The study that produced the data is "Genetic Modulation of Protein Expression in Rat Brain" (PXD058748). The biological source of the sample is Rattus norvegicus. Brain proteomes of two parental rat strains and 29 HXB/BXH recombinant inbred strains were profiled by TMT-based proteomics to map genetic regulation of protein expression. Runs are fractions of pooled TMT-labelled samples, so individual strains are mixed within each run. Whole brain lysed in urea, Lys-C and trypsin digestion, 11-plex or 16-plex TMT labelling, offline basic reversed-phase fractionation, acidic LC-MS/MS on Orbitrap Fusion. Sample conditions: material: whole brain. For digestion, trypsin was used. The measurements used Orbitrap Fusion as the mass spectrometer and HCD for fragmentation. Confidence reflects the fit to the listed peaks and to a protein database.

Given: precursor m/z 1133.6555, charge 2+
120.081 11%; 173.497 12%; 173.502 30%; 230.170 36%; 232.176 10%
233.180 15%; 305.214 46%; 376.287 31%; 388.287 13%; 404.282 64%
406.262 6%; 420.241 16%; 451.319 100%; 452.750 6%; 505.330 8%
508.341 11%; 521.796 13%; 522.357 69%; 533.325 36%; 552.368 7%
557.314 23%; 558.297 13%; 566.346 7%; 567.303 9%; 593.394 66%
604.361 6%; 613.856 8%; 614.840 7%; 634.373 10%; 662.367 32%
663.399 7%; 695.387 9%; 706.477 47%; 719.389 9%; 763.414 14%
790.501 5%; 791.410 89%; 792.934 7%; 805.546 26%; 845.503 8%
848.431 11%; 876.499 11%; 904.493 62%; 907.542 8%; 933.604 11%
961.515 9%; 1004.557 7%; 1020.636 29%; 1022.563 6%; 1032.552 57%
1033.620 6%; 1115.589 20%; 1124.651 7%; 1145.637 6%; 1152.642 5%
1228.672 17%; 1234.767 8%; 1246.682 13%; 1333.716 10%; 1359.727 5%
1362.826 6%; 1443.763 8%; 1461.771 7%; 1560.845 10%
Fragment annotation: {"y1": 451.32, "y2": 522.36, "y3": 593.39, "y4": 706.48, "y5": 805.55, "y6": 933.60, "y7": 1020.64, "y9": 1234.77, "y10": 1362.83, "b1": 404.28, "b2": 533.33, "b3": 662.37, "b4": 791.41, "b5": 904.49, "b6": 1032.55, "b8": 1246.68, "b9": 1333.72, "b10": 1461.77, "b11": 1560.85, "b7-H2O": 1115.59, "b8-H2O": 1228.67, "b10-H2O": 1443.76, "a1": 376.29, "a2": 505.33, "a3": 634.37, "a4": 763.41, "a5": 876.50, "a6": 1004.56, "parent-H2O++": 1124.65, "intact tag": 305.21}
Interpretation: [+304.2071]-VEEEIQTLSQVLAAK[+304.2071] (very high)
Modifications: a TMTpro tag on the N-terminus and a TMTpro tag on K15
Formula: C88[13C]14H174N20[15N]4O32
Calculated mass: 2265.3077 Da
Share of listed intensity explained: 72%
Backbone bonds with an ion: 13 of 14
From protein: Tumor protein D52 (Tpd52, A0ABK0LBP7)
Protein positions: 184-198
Taxon: Rattus norvegicus
Precursor neutral mass: 2265.296 Da
Residues the ladder does not order: T7-L8